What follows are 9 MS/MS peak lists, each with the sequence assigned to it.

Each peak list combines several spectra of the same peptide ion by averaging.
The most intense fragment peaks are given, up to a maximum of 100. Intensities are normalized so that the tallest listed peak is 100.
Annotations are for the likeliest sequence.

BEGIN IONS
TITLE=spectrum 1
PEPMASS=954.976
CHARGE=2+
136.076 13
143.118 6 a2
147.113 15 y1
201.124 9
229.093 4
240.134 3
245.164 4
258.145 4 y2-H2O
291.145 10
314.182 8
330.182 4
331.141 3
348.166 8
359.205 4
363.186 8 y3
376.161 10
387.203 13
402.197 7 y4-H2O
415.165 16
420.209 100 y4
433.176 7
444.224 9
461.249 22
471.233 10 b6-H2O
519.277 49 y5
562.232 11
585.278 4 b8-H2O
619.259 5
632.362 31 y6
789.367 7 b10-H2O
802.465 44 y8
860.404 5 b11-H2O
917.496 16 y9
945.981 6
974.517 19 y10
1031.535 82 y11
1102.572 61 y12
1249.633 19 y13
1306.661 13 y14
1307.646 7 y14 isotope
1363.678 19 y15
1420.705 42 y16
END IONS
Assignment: GLGGGFGGGFAGGDGLLVGSEK
Conf.: very strong
Chemical formula: C84H129N23O28
Calculated mass: 1907.9377 Da

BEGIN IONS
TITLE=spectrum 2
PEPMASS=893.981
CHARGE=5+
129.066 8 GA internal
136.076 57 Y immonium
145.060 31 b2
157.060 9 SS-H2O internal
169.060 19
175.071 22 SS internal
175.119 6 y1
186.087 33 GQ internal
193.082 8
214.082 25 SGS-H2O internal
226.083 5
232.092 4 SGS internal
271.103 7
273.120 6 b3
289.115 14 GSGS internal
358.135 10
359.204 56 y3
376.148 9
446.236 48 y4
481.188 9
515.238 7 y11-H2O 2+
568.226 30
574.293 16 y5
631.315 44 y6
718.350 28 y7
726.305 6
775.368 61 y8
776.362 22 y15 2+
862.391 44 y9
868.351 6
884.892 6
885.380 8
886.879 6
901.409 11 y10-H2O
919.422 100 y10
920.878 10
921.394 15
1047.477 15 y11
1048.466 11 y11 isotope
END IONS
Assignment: SGQSSSC(cam)GQHGATSGQSSSHGQHGSGSSQSSRYGQQGSGSGQSPSR
Conf.: strong
Chemical formula: C169H265N67O75S
Calculated mass: 4464.8703 Da

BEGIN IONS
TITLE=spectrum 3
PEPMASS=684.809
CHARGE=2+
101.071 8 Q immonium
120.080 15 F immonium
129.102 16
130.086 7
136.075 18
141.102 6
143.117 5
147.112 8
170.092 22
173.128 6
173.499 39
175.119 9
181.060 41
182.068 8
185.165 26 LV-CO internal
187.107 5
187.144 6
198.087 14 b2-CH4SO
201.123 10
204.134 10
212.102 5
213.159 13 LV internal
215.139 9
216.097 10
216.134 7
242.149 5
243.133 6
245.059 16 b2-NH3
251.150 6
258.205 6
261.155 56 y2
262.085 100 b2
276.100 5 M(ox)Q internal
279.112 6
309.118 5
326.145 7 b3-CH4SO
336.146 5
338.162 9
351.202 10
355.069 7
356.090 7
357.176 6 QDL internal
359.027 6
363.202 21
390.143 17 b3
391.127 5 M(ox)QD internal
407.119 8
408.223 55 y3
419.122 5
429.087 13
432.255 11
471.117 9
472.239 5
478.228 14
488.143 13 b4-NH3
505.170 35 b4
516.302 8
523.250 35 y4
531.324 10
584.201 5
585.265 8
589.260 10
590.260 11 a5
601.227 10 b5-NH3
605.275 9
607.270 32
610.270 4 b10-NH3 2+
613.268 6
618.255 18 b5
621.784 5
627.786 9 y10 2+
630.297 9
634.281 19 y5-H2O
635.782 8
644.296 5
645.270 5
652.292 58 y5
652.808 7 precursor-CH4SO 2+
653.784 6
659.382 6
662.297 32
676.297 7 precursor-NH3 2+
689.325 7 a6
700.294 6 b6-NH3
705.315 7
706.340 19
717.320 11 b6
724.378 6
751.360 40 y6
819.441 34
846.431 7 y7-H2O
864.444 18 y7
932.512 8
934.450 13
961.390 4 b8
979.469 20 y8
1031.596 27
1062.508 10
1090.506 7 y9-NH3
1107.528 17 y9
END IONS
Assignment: NM(ox)QDLVEDFKN
Conf.: very strong
Chemical formula: C57H89N15O22S
Calculated mass: 1367.6027 Da

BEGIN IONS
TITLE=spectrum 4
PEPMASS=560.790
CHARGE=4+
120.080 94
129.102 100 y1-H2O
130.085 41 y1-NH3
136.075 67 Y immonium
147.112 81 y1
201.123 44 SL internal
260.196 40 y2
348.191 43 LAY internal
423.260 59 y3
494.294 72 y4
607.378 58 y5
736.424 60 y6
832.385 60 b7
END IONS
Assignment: KADLEM(ox)QIESLTEELAYLK
Conf.: strong
Chemical formula: C98H162N22O35S
Calculated mass: 2239.1294 Da

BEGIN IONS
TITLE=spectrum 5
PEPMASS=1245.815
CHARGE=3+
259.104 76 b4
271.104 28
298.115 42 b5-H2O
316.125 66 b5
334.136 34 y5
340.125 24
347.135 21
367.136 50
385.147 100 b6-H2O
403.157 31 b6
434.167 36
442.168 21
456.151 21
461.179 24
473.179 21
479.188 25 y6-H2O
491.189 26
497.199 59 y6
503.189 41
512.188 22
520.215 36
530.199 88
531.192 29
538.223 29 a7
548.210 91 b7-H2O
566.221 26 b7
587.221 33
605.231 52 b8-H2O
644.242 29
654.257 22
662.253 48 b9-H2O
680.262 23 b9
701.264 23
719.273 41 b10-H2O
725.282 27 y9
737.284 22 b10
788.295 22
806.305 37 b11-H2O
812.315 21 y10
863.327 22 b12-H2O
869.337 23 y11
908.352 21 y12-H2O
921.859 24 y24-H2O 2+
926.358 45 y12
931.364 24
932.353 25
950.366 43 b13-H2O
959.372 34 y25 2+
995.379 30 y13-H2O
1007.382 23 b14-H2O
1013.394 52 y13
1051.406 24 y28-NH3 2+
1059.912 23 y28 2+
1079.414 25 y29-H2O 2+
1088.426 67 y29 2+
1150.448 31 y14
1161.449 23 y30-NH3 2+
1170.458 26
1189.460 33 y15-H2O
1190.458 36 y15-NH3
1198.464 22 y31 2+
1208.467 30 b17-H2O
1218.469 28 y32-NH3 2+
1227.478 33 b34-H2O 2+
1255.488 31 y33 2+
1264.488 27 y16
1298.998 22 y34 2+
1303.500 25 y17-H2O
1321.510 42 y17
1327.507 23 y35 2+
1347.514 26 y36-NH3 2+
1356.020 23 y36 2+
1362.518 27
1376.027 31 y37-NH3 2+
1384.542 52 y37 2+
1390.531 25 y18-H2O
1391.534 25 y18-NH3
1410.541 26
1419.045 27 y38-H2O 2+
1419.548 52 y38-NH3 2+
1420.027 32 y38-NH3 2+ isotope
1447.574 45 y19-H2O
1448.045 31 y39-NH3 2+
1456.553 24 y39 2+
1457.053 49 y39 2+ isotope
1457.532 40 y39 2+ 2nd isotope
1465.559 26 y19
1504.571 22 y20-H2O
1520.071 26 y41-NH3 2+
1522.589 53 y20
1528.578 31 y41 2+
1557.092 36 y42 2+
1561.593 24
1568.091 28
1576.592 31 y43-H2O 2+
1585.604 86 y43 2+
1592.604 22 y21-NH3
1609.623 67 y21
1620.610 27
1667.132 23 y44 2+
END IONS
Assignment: GGSGGSYGGGSGSGGGSGGGYGGGSGGGHSGGSGGGHSGGSGGNYGGGSG
Conf.: very strong
Chemical formula: C142H203N55O66
Calculated mass: 3734.4219 Da

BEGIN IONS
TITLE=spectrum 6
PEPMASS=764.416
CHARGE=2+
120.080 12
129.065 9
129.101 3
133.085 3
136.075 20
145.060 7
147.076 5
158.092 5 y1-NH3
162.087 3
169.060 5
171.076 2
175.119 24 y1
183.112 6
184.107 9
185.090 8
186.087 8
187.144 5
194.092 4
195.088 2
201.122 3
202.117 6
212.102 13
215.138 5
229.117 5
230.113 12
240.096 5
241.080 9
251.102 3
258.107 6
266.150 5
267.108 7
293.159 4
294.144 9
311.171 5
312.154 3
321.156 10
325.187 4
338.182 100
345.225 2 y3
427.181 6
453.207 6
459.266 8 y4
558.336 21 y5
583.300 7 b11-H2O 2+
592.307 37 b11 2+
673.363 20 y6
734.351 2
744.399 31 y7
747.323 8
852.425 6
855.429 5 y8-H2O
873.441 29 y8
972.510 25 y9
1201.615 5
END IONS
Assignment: ALRQSVEADVNGLR
Conf.: very strong
Chemical formula: C63H110N22O22
Calculated mass: 1526.8165 Da

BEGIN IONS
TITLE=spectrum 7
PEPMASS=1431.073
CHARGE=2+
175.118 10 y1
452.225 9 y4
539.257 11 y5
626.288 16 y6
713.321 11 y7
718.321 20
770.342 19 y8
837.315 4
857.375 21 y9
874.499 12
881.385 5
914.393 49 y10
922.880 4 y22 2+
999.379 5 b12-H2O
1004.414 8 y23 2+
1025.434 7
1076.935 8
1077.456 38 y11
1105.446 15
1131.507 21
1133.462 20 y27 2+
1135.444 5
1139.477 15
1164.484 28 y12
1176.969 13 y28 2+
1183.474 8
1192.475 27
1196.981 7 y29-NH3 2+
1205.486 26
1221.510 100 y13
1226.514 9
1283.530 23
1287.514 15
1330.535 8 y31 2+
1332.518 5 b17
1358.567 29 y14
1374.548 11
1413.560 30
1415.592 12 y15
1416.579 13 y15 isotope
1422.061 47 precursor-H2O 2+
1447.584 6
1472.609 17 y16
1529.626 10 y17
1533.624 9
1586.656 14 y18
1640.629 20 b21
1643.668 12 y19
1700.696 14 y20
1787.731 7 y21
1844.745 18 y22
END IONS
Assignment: GGSSYGSGGGSYGSGGGGGGHGSYGSGSSSGGYR
Conf.: very strong
Chemical formula: C114H161N39O49
Calculated mass: 2860.1305 Da

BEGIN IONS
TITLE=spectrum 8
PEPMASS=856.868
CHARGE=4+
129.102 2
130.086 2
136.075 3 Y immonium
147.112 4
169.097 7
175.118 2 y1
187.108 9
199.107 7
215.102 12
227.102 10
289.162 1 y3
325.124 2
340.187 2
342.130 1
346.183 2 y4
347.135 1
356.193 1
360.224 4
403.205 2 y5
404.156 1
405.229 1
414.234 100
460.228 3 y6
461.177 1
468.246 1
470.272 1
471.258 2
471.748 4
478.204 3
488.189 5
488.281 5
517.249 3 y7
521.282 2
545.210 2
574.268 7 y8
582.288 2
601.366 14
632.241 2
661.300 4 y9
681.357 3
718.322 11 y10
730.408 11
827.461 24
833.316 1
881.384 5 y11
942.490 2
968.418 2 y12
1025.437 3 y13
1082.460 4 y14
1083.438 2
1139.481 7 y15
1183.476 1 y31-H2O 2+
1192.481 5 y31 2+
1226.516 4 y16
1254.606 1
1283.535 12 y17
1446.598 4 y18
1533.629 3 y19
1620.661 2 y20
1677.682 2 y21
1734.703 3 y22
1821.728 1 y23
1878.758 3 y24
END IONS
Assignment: SHTTISGGGSRGGGGGGYGSGGSSYGSGGGSYGSGGGGGGGR
Conf.: very strong
Chemical formula: C134H202N50O57
Calculated mass: 3423.4445 Da

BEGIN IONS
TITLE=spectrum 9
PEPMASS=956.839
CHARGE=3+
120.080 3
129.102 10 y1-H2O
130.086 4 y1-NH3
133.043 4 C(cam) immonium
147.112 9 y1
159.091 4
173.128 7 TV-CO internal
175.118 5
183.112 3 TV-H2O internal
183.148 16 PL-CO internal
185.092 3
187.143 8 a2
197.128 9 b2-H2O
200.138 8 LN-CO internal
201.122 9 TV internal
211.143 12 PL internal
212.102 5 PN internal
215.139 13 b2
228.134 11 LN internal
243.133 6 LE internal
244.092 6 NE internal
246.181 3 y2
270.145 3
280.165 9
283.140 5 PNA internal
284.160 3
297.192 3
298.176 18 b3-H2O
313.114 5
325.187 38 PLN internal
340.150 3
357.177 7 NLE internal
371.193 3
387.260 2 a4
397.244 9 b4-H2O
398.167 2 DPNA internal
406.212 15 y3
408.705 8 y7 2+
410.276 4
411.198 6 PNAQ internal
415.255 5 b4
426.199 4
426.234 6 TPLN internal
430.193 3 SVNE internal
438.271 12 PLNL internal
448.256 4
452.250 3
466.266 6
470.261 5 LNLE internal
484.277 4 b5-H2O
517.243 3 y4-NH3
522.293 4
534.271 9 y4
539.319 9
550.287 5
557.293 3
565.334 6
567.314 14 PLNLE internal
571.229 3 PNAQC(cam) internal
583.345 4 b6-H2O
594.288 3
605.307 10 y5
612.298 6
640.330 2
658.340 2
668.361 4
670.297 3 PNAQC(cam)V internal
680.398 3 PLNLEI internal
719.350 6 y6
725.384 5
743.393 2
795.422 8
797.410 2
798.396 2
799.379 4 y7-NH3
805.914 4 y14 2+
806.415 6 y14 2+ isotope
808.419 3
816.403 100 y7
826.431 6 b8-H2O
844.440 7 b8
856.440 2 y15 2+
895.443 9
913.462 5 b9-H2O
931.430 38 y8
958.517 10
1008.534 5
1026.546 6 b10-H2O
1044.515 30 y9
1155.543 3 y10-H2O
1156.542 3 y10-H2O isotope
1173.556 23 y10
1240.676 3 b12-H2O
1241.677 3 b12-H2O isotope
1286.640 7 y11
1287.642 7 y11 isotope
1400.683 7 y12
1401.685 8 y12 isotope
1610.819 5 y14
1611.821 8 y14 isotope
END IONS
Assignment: ITTVSVNESLLTPLNLEIDPNAQC(cam)VK
Conf.: very strong
Chemical formula: C124H210N32O43S
Calculated mass: 2867.4950 Da

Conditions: The specimen is from Homo sapiens. Fragmented by HCD.